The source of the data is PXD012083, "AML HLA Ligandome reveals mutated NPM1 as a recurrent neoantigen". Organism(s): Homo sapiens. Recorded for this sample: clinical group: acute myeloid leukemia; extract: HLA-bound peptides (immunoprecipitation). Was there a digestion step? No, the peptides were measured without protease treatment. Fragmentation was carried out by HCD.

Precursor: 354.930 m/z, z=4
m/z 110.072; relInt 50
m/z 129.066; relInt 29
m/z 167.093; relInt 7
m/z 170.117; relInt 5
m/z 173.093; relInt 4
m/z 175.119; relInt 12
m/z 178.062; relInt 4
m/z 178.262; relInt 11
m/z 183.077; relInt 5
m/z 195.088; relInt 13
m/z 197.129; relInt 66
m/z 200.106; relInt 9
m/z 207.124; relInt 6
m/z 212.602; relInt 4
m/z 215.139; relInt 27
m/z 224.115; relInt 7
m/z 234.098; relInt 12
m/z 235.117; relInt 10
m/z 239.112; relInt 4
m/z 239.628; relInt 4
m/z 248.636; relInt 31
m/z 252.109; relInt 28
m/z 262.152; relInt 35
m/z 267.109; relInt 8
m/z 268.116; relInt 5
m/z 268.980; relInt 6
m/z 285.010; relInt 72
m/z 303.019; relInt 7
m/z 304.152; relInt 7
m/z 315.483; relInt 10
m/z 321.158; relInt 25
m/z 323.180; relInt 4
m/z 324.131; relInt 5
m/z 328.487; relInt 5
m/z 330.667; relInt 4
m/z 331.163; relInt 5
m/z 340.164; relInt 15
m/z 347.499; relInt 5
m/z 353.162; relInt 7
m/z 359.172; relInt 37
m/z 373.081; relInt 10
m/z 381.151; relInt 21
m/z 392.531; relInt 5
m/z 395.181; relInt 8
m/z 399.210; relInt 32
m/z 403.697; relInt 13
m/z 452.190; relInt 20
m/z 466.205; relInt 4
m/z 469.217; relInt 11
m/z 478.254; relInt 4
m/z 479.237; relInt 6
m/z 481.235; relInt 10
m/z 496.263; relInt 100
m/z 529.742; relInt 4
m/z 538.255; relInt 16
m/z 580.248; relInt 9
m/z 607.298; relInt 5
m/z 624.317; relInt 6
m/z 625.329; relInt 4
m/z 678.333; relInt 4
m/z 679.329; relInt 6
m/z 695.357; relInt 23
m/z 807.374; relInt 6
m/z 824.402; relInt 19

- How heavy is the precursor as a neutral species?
  Result 1415.691 Da; calc: (m/z − 1.00728) × 4.

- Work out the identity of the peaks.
  175.119 -> y1, 262.152 -> y2, 399.210 -> y3, 200.106 -> y3++, 496.263 -> y4, 248.636 -> y4++, 624.317 -> y5, 695.357 -> y6, 824.402 -> y7, 481.235 -> y8++, 321.158 -> y8+++, 340.164 -> y9+++, 538.255 -> y10++, 359.172 -> y10+++, 478.254 -> y4-H2O, 479.237 -> y4-NH3, 239.628 -> y4-H2O++, 607.298 -> y5-NH3, 304.152 -> y5-NH3++, 678.333 -> y6-NH3, 807.374 -> y7-NH3, 403.697 -> y7-H2O++, 529.742 -> y10-NH3++, 215.139 -> a2, 167.093 -> GH-CO internal, 195.088 -> GH internal, 207.124 -> PH-CO internal, 235.117 -> PH internal, 239.112 -> HE-CO internal, 252.109 -> GGH internal, 267.109 -> HE internal, 324.131 -> GHE internal, 381.151 -> GGHE internal, 466.205 -> HEAQ internal, 110.072 -> H immonium

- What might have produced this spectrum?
  EIVGGHEAQPHSR - firm

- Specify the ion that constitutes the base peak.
  Ion: y4. m/z: 496.263. Corresponds to the last 4 residues (PHSR), charge 1+.

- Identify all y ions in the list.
  y1, y2, y3, y4, y5, y6, y7, y8, y9 and y10.